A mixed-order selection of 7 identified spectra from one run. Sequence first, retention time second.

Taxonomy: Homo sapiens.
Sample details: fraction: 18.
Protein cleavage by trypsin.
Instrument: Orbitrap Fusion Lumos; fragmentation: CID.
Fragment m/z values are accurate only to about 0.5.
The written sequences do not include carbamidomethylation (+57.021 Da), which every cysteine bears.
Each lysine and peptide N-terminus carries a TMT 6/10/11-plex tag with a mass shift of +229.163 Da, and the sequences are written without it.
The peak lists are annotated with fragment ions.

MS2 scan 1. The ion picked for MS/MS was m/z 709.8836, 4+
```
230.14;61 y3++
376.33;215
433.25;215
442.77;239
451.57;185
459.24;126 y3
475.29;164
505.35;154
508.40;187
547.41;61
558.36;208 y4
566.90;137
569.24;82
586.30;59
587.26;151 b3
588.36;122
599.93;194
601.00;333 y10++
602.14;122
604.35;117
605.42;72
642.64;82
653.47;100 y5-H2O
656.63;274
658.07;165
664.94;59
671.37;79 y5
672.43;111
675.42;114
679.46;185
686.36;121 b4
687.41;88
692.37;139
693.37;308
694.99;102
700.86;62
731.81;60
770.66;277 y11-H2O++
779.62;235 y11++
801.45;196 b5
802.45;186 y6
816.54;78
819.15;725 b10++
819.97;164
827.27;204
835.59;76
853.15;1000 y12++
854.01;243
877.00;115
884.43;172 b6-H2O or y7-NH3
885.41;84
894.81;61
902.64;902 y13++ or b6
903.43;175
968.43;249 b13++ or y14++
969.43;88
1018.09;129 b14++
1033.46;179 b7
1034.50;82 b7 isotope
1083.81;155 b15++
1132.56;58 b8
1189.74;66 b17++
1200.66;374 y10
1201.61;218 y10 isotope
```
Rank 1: EDIVDTMVFKPSDVMLVHFR - 99%
Eluted at 138.2 min

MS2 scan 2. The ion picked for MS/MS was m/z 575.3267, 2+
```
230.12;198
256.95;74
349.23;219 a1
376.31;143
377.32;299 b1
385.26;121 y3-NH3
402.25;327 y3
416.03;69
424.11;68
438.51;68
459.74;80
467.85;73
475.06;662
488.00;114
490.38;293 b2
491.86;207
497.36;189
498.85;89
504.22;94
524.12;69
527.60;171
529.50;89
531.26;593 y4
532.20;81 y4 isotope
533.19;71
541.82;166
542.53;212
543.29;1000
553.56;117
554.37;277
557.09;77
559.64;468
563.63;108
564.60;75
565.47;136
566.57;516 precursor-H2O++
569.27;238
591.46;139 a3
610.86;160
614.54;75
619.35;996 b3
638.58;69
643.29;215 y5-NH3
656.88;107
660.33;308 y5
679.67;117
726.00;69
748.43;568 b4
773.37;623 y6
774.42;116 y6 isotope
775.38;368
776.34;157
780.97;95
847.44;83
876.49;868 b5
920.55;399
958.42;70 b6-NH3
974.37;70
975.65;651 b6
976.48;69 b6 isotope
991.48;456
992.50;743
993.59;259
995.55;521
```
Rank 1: FIEEQVR - 99%
Eluted at 53.8 min

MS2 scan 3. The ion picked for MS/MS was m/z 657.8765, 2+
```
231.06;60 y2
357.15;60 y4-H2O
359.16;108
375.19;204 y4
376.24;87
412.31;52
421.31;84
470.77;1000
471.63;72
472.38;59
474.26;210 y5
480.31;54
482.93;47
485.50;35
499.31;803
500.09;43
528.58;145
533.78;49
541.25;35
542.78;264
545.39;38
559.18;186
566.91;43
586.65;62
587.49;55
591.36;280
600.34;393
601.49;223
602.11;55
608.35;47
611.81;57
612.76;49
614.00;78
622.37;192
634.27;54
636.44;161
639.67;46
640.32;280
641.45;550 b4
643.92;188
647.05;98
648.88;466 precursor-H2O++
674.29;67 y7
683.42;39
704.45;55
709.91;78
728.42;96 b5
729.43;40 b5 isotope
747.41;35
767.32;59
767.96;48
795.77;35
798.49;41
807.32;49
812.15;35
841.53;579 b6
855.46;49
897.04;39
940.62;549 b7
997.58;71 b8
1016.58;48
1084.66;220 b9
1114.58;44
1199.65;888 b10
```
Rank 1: NALLSLVGSDP - 99%
Eluted at 119.2 min

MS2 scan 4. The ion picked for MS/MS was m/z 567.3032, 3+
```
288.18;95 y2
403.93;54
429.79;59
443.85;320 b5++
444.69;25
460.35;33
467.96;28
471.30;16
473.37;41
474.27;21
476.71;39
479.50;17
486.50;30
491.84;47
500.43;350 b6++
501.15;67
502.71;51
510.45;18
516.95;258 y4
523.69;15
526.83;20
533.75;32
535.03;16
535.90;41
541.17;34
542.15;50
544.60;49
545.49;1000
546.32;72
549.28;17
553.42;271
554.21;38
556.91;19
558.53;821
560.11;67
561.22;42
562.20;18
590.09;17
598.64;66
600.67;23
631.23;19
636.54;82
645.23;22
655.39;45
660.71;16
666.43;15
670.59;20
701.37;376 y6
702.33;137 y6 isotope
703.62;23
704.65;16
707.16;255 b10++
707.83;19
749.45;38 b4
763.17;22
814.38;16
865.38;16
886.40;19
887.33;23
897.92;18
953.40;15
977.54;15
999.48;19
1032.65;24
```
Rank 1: YIENHIPSNDLR - 99%
Eluted at 55.0 min

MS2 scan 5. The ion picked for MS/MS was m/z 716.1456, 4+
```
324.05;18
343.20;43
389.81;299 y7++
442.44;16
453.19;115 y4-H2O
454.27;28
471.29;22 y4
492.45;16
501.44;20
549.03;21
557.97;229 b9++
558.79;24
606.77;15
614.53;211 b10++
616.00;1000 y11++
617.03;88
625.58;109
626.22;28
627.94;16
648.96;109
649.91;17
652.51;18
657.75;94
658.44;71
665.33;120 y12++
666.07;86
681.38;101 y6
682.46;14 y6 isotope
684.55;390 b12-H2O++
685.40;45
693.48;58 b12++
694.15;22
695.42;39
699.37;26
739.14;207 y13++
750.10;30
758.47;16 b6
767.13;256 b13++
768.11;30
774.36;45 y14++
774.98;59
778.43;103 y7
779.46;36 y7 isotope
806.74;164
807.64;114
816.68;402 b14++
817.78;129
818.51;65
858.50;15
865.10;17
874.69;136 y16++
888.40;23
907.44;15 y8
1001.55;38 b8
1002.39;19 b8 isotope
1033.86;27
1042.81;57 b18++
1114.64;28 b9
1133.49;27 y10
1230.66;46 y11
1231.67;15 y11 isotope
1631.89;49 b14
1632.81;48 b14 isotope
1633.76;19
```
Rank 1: LVAGSTDQLLSAFVPPEEPPLQPAR - 99%
Eluted at 146.7 min

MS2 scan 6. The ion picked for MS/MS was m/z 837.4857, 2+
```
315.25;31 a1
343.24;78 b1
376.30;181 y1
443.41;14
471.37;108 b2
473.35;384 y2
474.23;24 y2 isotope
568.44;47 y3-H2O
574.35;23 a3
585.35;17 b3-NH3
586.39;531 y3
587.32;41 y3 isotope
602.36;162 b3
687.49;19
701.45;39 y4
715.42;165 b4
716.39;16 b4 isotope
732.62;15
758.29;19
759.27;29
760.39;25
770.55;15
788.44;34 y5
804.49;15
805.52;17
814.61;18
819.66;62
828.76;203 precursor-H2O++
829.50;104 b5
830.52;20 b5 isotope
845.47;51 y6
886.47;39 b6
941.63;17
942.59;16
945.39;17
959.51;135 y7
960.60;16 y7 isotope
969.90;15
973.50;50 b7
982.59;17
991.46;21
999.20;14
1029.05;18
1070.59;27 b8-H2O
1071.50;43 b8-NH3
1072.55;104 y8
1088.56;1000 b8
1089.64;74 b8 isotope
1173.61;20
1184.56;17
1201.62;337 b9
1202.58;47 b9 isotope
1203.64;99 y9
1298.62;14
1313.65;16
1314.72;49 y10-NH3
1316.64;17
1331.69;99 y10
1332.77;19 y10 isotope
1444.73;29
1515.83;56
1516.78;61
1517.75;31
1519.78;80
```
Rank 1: IQMINGSDLPK - 99%
Eluted at 90.6 min

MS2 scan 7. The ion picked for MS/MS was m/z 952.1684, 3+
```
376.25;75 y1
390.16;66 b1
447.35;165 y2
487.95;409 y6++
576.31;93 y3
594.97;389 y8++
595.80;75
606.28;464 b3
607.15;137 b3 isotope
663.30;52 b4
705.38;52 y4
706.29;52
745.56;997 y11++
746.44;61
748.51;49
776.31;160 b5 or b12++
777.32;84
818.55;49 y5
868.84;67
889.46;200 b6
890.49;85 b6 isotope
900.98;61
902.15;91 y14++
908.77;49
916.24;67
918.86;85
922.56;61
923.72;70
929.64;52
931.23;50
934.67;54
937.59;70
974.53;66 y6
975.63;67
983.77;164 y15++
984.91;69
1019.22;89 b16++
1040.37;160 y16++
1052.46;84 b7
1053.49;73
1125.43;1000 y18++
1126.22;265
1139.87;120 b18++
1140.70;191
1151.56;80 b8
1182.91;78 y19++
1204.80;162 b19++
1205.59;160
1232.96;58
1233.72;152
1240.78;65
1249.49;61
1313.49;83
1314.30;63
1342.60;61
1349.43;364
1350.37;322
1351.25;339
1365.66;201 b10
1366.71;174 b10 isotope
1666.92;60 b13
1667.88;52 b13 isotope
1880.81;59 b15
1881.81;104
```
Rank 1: CTDGIIYVVDSVDVDRLEEAK - 99%
Eluted at 126.7 min